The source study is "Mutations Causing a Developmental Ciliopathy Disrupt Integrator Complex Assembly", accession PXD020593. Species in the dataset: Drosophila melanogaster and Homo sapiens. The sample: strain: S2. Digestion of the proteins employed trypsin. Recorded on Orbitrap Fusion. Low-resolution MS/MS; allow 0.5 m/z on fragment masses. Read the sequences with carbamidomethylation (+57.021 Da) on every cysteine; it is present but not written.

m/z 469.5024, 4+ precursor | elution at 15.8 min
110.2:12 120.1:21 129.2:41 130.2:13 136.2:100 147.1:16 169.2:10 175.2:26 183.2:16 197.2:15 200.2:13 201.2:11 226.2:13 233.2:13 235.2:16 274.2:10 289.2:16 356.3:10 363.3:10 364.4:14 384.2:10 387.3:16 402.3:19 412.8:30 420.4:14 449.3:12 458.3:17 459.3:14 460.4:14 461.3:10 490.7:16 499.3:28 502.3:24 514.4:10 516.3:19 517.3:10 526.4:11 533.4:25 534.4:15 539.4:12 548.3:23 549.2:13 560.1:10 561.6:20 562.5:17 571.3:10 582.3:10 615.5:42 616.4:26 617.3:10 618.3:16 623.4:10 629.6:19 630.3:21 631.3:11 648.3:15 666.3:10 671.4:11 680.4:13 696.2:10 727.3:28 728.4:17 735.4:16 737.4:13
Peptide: YNKPHIGPESHLDLVR (0.99)
PTMs: none
Formula: C84H131N25O24
Monoisotopic mass: 1873.9799 Da
Protein match: Exosome complex component 10 homolog (Rrp6, Q9VFF3)
Species: Drosophila melanogaster
Annotation: 175.2: y1+; 274.2: y2+; 387.3: y3+; 502.3: y4+; 615.5: y5+; 618.3: y11++; 412.8: y11+++; 533.4: y9++ or y14+++; 110.2: imm H; 136.2: imm Y